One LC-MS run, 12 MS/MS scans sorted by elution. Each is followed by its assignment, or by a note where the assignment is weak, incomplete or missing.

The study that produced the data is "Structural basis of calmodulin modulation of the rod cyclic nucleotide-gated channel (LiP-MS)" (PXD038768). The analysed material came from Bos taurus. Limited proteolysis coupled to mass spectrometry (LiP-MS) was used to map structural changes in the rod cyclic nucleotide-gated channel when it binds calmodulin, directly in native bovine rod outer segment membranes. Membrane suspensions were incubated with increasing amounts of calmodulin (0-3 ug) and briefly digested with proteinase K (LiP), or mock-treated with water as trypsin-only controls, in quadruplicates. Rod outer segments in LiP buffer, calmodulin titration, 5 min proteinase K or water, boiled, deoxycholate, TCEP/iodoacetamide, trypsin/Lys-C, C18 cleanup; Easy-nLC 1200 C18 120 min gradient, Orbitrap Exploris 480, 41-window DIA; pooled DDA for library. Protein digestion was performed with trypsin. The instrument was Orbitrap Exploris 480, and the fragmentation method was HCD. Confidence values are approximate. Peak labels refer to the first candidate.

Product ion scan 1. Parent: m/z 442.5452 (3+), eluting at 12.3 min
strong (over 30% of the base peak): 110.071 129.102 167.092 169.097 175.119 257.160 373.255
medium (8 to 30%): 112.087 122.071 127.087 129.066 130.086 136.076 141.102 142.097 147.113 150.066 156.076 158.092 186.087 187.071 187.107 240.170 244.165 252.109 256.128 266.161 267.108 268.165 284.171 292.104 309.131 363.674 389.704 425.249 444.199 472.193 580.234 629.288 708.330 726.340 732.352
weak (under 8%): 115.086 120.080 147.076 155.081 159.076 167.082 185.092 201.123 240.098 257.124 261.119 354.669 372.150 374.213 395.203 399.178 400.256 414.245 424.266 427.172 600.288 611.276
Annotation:
110.071  imm(H)
129.102  y(1)-H2O
130.086  y(1)-NH3
136.076  imm(Y)
147.113  y(1)
167.092  a(1)
252.109  b(2)
266.161  y(2)-H2O
284.171  y(2)
309.131  b(3)
354.669  y(6)-H2O²⁺
363.674  y(6)²⁺
395.203  y(3)-H2O
444.199  a(4)
472.193  b(4)
580.234  int PTDEH
600.288  b(5)
611.276  y(5)-H2O
629.288  y(5)
708.330  y(6)-H2O
726.340  y(6)
Hits:
  H[Carbamidomethyl]GGYKPTDEHK (0.40)
  [Carbamidomethyl]-HGGYKPTDEHK (0.35)
  none of these (0.25)
The doubt is over which residue is modified.
Neutral mass: 1324.614 Da

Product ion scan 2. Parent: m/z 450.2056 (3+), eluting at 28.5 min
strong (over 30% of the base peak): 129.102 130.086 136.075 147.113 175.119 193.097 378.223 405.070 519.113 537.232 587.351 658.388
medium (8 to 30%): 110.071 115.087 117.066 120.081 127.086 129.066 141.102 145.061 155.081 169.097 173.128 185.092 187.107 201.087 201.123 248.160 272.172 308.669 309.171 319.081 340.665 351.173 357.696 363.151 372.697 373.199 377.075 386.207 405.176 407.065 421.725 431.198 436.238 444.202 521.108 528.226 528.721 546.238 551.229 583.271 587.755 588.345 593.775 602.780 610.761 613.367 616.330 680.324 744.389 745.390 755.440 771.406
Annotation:
117.066  a(2)
129.102  y(1)-H2O
130.086  y(1)-NH3
136.075  imm(Y)
145.061  b(2)
147.113  y(1)
248.160  y(2)
386.207  b(4)
431.198  y(11)³⁺
444.202  prec-H2O³⁺
537.232  y(9)-H2O²⁺
546.238  y(9)²⁺
551.229  b(10)²⁺
593.775  y(10)-H2O²⁺
602.780  y(10)²⁺
771.406  b(8)
Hits:
  GSLQEAGKYETK + a calcium ion in place of two protons (+37.947 Da) (site open) (0.90)
Source protein: Monocarboxylate transporter 1 (SLC16A1, Q3MHW6)
Taxon: Bos taurus
Neutral mass: 1347.595 Da

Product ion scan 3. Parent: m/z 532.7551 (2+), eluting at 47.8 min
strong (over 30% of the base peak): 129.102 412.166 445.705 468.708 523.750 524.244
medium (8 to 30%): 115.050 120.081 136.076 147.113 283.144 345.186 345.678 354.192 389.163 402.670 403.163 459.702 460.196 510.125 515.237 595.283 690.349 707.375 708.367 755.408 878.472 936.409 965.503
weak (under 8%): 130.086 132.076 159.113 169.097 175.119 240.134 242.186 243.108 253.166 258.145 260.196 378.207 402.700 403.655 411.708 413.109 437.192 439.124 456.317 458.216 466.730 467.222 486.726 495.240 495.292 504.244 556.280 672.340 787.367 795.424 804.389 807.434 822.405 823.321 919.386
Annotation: no ion series assigned
Hits: unidentified
Neutral mass: 1063.496 Da

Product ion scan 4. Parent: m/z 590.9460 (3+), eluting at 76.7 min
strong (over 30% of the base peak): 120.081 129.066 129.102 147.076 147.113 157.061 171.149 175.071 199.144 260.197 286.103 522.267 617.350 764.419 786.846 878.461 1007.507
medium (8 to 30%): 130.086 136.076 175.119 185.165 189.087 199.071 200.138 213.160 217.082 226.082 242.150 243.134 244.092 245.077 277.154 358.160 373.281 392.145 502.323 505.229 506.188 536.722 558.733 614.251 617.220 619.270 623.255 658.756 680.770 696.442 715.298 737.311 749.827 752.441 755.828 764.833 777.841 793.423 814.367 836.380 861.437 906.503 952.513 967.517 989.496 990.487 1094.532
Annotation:
136.076  imm(Y)
171.149  a(2)
175.119  y(1)
199.144  b(2)
358.160  int LDE
522.267  y(4)
558.733  y(10)²⁺
614.251  y(11)-H2O²⁺
623.255  y(11)²⁺
680.770  y(12)²⁺
737.311  y(13)²⁺
777.841  y(14)-H2O²⁺
786.846  y(14)²⁺
836.380  y(15)²⁺
Hits:
  VVVLDEPTSGVDPYSR and a calcium ion in place of two protons (+37.947 Da), position not fixed by the fragments (0.90)
Source protein: Retinal-specific phospholipid-transporting ATPase ABCA4 (ABCA4, F1MWM0)
Taxon: Bos taurus
Neutral mass: 1769.816 Da

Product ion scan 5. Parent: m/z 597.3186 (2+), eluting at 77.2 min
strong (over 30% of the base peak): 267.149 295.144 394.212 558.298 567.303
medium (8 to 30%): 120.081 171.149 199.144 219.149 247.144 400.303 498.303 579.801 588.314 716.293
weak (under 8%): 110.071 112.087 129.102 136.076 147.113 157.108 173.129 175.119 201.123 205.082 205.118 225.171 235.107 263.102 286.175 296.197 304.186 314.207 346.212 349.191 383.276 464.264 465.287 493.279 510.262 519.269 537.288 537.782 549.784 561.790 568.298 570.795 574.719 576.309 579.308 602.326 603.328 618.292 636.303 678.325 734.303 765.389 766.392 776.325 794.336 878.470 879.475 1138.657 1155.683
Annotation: no ion series assigned
Hits: not identified
Neutral mass: 1192.623 Da

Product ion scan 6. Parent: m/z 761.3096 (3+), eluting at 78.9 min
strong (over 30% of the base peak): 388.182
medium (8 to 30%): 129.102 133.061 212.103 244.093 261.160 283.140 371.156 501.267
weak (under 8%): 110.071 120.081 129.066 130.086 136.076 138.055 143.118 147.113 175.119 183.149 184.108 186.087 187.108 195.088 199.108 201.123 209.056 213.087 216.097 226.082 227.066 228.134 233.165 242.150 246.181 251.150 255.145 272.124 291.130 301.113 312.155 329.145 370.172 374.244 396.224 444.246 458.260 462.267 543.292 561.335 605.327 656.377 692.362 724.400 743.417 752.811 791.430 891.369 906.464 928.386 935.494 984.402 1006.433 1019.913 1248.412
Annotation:
120.081  imm(F)
129.102  y(1)-H2O
130.086  y(1)-NH3
136.076  imm(Y)
147.113  y(1)
216.097  a(2)
226.082  b(2)-H2O
227.066  b(2)-NH3
244.093  b(2)
246.181  y(2)
458.260  y(4)
605.327  y(5)
692.362  y(6)
791.430  y(7)
891.369  y(15)²⁺
906.464  y(8)
984.402  y(17)²⁺
1019.913  y(18)²⁺
Hits:
  DQAGEYEC[Carbamidomethyl]SAENDVSFPDVK with a sodium ion in place of a proton (+21.982 Da) (unlocalised) (0.90)
Source protein: Neuronal growth regulator 1 (NEGR1, A0A3Q1MKY1)
Taxon: Bos taurus
Neutral mass: 2280.907 Da

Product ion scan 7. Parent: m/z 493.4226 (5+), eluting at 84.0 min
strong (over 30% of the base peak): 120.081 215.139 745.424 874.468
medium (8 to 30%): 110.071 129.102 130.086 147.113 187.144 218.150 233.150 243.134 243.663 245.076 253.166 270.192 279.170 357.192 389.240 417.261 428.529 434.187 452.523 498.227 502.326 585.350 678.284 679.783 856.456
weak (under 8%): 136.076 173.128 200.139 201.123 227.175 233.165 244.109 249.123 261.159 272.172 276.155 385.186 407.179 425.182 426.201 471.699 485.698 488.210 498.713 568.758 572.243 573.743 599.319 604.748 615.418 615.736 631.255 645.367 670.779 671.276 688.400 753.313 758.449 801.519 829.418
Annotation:
110.071  imm(H)
120.081  imm(F)
129.102  y(1)-H2O
130.086  y(1)-NH3
147.113  y(1)
200.139  y(2)-H2O
201.123  y(2)-NH3
218.150  y(2)
253.166  b(2)-NH3
270.192  b(2)
417.261  b(3)
426.201  y(7)²⁺
498.227  y(9)²⁺
585.350  b(5)
631.255  y(11)²⁺
670.779  y(12)-H2O²⁺
671.276  y(12)-NH3²⁺
678.284  b(11)²⁺
679.783  y(12)²⁺
753.313  y(13)²⁺
829.418  b(7)
Hits:
  LRFPAEDEFPDLSGHNNHMAK and a calcium ion in place of two protons (+37.947 Da), position not fixed by the fragments (0.90)
Source protein: Creatine kinase B-type (CKB, Q5EA61)
Taxon: Bos taurus
Neutral mass: 2462.077 Da

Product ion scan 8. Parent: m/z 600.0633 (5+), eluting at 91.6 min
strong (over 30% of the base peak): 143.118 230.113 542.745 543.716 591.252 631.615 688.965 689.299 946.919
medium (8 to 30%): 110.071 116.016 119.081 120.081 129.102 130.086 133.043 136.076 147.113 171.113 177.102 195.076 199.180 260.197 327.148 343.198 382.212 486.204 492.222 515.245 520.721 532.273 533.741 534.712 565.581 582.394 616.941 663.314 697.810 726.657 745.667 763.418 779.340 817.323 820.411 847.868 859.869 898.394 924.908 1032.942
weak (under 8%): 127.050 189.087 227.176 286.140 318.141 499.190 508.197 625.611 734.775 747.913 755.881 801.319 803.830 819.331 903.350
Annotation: no ion series assigned
Hits: unassigned
Neutral mass: 2995.280 Da

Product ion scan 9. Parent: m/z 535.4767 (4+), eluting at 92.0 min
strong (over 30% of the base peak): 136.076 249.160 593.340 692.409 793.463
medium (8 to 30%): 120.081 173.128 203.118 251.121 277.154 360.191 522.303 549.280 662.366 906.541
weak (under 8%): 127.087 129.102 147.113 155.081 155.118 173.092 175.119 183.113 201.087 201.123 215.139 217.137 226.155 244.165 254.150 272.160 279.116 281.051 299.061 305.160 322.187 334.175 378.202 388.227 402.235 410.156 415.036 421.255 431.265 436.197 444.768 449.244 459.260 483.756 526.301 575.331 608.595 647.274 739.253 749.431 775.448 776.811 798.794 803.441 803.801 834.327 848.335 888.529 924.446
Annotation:
120.081  imm(F)
129.102  y(1)-H2O
136.076  imm(Y)
147.113  y(1)
173.092  a(2)
201.087  b(2)
226.155  y(2)-H2O
244.165  y(2)
249.160  y(5)-H2O²⁺
254.150  int LSA-H2O
272.160  int LSA
402.235  y(4)
608.595  y(15)³⁺
739.253  b(12)²⁺
Hits:
  AEDSGEYHC[Carbamidomethyl]VYQFLSAPK, carrying a potassium ion in place of a proton (+37.956 Da) at an undetermined site (0.30)
  none of these (0.70)
Neutral mass: 2137.878 Da

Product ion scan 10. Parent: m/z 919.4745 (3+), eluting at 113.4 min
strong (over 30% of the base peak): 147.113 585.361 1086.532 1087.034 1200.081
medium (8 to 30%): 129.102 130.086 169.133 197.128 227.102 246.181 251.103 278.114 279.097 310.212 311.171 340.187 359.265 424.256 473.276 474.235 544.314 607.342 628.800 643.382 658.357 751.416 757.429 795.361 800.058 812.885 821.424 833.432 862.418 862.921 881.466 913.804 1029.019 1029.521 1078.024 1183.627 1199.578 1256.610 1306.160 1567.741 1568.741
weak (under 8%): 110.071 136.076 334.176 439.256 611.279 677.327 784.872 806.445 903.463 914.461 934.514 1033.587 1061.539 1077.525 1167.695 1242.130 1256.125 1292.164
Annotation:
110.071  imm(H)
129.102  y(1)-H2O
130.086  y(1)-NH3
136.076  imm(Y)
147.113  y(1)
169.133  int PV-CO
197.128  int PV
227.102  int EP
246.181  y(2)
251.103  a(2)
279.097  b(2)
340.187  int PEL
359.265  y(3)
439.256  int PELV
585.361  y(5)
628.800  b(10)²⁺
677.327  b(11)²⁺
812.885  b(14)²⁺
862.418  b(15)²⁺
862.921  b(15)²⁺ M+1
913.804  prec-NH3³⁺
934.514  y(8)
1033.587  y(9)
1077.525  b(19)-H2O²⁺
1078.024  b(19)-NH3²⁺
1086.532  b(19)²⁺
1087.034  b(19)²⁺ M+1
1199.578  b(21)²⁺
1200.081  b(21)²⁺ M+1
1256.125  b(22)²⁺
1567.741  b(13)
1568.741  b(13) M+1
Hits:
  DYIDHVERVEPVDGVVLVDPELVK + a sodium ion in place of a proton (+21.982 Da) (site open) (0.90)
Source protein: S-arrestin (SAG, P08168)
Taxon: Bos taurus
Neutral mass: 2755.402 Da

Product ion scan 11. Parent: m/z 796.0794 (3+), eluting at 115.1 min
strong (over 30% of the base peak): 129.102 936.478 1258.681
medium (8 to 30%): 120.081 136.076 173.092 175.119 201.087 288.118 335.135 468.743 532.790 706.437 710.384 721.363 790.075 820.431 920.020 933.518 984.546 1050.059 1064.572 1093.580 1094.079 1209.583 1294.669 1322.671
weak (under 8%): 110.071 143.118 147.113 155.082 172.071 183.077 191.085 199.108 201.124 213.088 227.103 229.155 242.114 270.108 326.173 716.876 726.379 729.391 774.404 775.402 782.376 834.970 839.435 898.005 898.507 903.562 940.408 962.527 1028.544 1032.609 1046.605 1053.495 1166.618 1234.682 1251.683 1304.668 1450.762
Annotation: no ion series assigned
Hits: no peptide assigned
Neutral mass: 2385.216 Da

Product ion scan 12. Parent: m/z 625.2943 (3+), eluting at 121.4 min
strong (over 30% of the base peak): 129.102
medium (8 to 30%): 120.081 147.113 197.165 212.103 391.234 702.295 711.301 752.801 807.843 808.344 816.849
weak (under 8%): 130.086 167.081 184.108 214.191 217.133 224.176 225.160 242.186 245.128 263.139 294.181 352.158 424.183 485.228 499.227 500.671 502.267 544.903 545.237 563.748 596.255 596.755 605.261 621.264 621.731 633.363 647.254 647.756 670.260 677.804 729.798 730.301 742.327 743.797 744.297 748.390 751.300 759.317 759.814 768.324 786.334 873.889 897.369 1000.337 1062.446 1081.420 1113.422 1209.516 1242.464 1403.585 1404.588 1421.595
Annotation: no ion series assigned
Hits: no confident match
Neutral mass: 1872.861 Da